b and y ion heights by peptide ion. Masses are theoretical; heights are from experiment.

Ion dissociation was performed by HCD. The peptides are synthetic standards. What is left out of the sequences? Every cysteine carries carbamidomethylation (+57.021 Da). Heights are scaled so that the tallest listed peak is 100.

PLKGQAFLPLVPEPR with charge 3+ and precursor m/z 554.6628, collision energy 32
175.119:2.0 y1
211.144:35.0 b2
249.637:14.0 y4++
272.172:37.0 y2
298.182:1.0 b6++
299.171:3.0 y5++
339.239:6.0 b3
371.716:10.0 b7++
401.214:2.0 y3
404.240:31.0 y7++
428.258:5.0 b8++
460.782:2.0 y8++
476.784:9.0 b9++
498.267:100.0 y4
524.319:3.0 b5
533.326:3.0 b10++
595.356:6.0 b6
597.336:26.0 y5
710.420:13.0 y6
742.425:16.0 b7
807.472:67.0 y7
855.509:21.0 b8
920.556:2.0 y8
952.561:1.0 b9
1065.646:4.0 b10

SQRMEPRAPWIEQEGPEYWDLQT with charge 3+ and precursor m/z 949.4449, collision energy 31
120.066:5.0 y1
216.098:1.0 b2
248.124:21.0 y2
361.208:4.0 y3
372.199:2.0 b3
443.222:4.0 b7++
478.740:2.0 b8++
620.306:10.0 b10++
632.282:23.0 b5
662.314:2.0 y5
676.848:17.0 b11++
729.335:2.0 b6
741.370:20.0 b12++
805.399:16.0 b13++
869.920:43.0 b14++
885.436:2.0 b7
898.431:38.0 b15++
946.957:3.0 b16++
1011.479:90.0 b17++
1093.010:44.0 b18++
1172.548:22.0 y19++
1186.050:18.0 b19++
1243.563:100.0 b20++
1300.105:17.0 b21++
1364.135:2.0 b22++

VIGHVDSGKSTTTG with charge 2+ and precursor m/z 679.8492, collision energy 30
177.087:16.0 y2
213.160:10.0 b2
270.181:4.0 b3
278.135:9.0 y3
407.240:50.0 b4
447.246:3.0 b9++
506.309:35.0 b5
541.285:9.0 b11++
545.262:42.0 y11++
573.773:100.0 y12++
591.809:16.0 b12++
594.309:4.0 y6
621.336:13.0 b6
630.315:31.0 y13++
642.333:10.0 b13++
651.331:12.0 y7
708.367:5.0 b7
738.363:20.0 y8
765.389:7.0 b8
853.390:54.0 y9
893.484:15.0 b9
952.458:51.0 y10
980.516:6.0 b10
1081.564:7.0 b11
1089.517:5.0 y11
1146.539:28.0 y12
1182.611:4.0 b12

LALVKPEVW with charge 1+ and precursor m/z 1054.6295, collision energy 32
185.128:27.0 b2
298.213:100.0 b3
304.166:9.0 y2
397.281:26.0 b4
530.261:25.0 y4
622.429:3.0 b6
658.356:24.0 y5
751.471:6.0 b7
757.424:3.0 y6
850.540:14.0 b8

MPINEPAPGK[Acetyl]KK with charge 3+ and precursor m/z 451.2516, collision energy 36
147.113:6.0 y1
229.101:4.0 b2
275.208:9.0 y2
300.197:34.0 y5++
335.716:1.0 y6++
342.185:10.0 b3
384.242:8.0 y7++
445.313:8.0 y3
456.228:14.0 b4
502.335:23.0 y4
505.785:2.0 y9++
562.327:1.0 y10++
585.270:52.0 b5
599.388:100.0 y5
610.854:2.0 y11++
670.425:8.0 y6
767.477:29.0 y7
896.520:2.0 y8
1010.563:7.0 y9
1123.647:1.0 y10

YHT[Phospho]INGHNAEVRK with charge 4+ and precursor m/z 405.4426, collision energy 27
147.113:28.0 y1
201.645:58.0 y3++
285.159:17.0 y7+++
301.130:100.0 b2
303.214:22.0 y2
304.167:14.0 y8+++
358.706:22.0 y6++
402.282:30.0 y3
427.236:35.0 y7++
455.746:70.0 y8++
482.144:16.0 b3
485.900:43.0 y12+++
512.768:90.0 y9++
531.325:19.0 y4
544.719:11.0 b9++
569.310:35.0 y10++
602.362:20.0 y5
609.240:10.0 b10++
716.405:28.0 y6

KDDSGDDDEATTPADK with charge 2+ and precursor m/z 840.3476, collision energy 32
147.113:13.0 y1
244.129:12.0 b2
262.140:27.0 y2
333.177:11.0 y3
359.156:12.0 b3
430.230:100.0 y4
446.188:3.0 b4
503.210:3.0 b5
531.277:16.0 y5
618.237:10.0 b6
632.325:9.0 y6
703.362:7.0 y7
733.263:8.0 b7
848.290:9.0 b8
947.432:6.0 y9
977.333:6.0 b9
1048.370:5.0 b10
1062.459:6.0 y10
1149.418:8.0 b11
1177.485:3.0 y11
1234.507:8.0 y12
1250.465:17.0 b12
1321.539:7.0 y13
1418.555:3.0 b14
1436.566:6.0 y14
1533.582:4.0 b15
1551.593:9.0 y15

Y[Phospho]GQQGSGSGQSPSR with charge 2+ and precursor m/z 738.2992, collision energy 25
175.119:6.0 y1
262.151:3.0 y2
301.058:14.0 b2
359.204:55.0 y3
429.117:37.0 b3
446.236:48.0 y4
524.244:7.0 y11++
557.176:35.0 b4
574.294:8.0 y5
588.274:13.0 y12++
614.197:13.0 b5
616.784:6.0 y13++
631.316:27.0 y6
701.229:9.0 b6
718.348:17.0 y7
758.250:3.0 b7
775.369:46.0 y8
845.283:6.0 b8
862.401:30.0 y9
919.423:100.0 y10
1030.363:12.0 b10
1047.481:46.0 y11
1117.395:12.0 b11

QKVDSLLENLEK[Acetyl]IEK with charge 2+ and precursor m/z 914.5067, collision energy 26
147.113:13.0 y1
257.161:12.0 b2
276.155:24.0 y2
356.229:50.0 b3
389.239:24.0 y3
471.256:15.0 b4
558.288:3.0 b5
559.345:33.0 y4
671.372:11.0 b6
688.388:18.0 y5
720.391:5.0 b12++
784.456:15.0 b7
801.472:16.0 y6
841.454:13.0 b14++
850.477:22.0 y14++
913.499:10.0 b8
915.515:49.0 y7
1027.542:4.0 b9
1044.557:76.0 y8
1140.626:5.0 b10
1157.641:100.0 y9
1269.668:12.0 b11
1270.725:29.0 y10
1357.757:50.0 y11
1439.774:4.0 b12
1472.784:62.0 y12
1552.858:10.0 b13
1571.853:67.0 y13

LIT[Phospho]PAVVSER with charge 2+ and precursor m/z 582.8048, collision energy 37
175.119:16.0 y1
227.175:14.0 b2
304.162:3.0 y2
379.214:12.0 y7++
391.194:12.0 y3
408.189:8.0 b3
490.262:24.0 y4
589.330:33.0 y5
660.367:29.0 y6
757.420:100.0 y7